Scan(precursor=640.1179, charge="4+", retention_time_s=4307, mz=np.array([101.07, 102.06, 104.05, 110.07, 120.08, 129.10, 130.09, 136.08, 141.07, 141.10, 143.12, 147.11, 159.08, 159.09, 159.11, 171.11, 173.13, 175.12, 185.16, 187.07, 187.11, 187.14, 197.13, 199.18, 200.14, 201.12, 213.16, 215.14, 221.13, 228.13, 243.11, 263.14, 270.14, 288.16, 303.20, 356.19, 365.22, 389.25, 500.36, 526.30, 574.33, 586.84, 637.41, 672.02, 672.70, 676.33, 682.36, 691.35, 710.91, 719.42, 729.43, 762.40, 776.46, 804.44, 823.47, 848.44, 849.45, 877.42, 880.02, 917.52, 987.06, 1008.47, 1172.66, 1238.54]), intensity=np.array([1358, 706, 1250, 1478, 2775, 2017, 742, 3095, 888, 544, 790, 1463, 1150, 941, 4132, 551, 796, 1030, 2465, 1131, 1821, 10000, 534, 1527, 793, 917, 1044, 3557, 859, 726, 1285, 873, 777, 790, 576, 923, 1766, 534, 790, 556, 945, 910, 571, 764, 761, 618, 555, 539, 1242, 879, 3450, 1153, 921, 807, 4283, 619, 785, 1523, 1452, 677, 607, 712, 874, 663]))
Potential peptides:
1) SVTIANGGVLPNIHQTLLPSK[+114.0429]VGK	0.90
Modifications: a diglycine remnant of ubiquitin on K21
Monoisotopic mass: 2556.4388 Da
Mass error: +1.5 ppm
Bonds covered: 7 of 23
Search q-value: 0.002
Precursor neutral mass: 2556.442 Da
Specificity: one end was not made by the enzyme
Order not fixed by the main ion series: S1-V2, I4-V9, P11-L18, P19-K21, V22-G23
Explained peaks: immonium Q at 101.07, immonium H at 110.07, y1-H2O at 129.10, y1-NH3 at 130.09, y1 at 147.11, a2 at 159.11, b2 at 187.11, int. ANG at 243.11, b3-H2O at 270.14, b3 at 288.16, y3 at 303.20, int. IANG at 356.19, y6++ at 365.22, int. PSK[+114.0429]V at 526.30, b8-H2O at 682.36, int. PNIHQT at 691.35, y6 at 729.43, y14++ at 823.47, y15++ at 880.02

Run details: The specimen is from Arabidopsis thaliana. Urea lysis, filter-aided trypsin digestion, K-ε-GG immunoaffinity enrichment of ubiquitinated peptides, label-free; EASY-nLC 1200 C18 115 min gradient, Q Exactive Plus, data-dependent TOP15. The sample: material: seedling; treatment: dexamethasone (DEX); dose: 10 uM; time: 6 h; medium: Murashige and Skoog medium; extract: ubiquitin remnant (K-ε-GG) peptide immunoprecipitation. Peptides were produced with trypsin as the protease. Tandem mass spectra were obtained on Q Exactive Plus by means of HCD fragmentation.